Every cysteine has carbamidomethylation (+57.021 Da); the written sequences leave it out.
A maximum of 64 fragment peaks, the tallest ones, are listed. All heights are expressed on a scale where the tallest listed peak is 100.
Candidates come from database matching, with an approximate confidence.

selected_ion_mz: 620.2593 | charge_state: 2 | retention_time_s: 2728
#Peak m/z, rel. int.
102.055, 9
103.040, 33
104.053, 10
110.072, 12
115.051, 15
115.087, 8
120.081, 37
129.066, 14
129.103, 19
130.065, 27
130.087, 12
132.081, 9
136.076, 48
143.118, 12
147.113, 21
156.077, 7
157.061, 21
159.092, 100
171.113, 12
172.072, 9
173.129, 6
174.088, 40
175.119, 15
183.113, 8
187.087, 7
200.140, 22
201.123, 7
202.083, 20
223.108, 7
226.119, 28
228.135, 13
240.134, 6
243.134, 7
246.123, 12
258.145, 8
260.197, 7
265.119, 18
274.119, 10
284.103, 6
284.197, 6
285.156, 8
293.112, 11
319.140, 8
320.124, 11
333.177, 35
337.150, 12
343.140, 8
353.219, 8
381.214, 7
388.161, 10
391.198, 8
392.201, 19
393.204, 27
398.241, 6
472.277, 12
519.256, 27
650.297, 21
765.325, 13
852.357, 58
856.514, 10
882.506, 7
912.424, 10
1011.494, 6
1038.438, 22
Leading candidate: NSWSDMWGEK (confidence 99%)
Elemental formula: C54H74N14O18S
Matched intensity: 40%
Precursor neutral mass: 1238.504 Da
Residues the ladder does not order: N1-S2, G8-E9
Peak identities:
y1	147.113
y3	333.177
y4	519.256
y5	650.297
y6	765.325
y7	852.357
y8	1038.438
b2	202.083
b3	388.161
y1-H2O	129.103
y1-NH3	130.087
y2-H2O	258.145
a2	174.088
E immonium	102.055
M immonium	104.053
W immonium	159.092

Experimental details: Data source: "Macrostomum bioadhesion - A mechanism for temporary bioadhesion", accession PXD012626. Taxonomy: Macrostomum lignano. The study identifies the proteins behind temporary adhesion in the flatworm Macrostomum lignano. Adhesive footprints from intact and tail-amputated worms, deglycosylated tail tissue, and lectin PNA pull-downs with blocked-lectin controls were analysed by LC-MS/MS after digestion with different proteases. Sample conditions: strain: DV1; material: tail tissue; extract: deglycosylated. Protein digestion was performed with trypsin. Instrument = Q Exactive; fragmentation = HCD.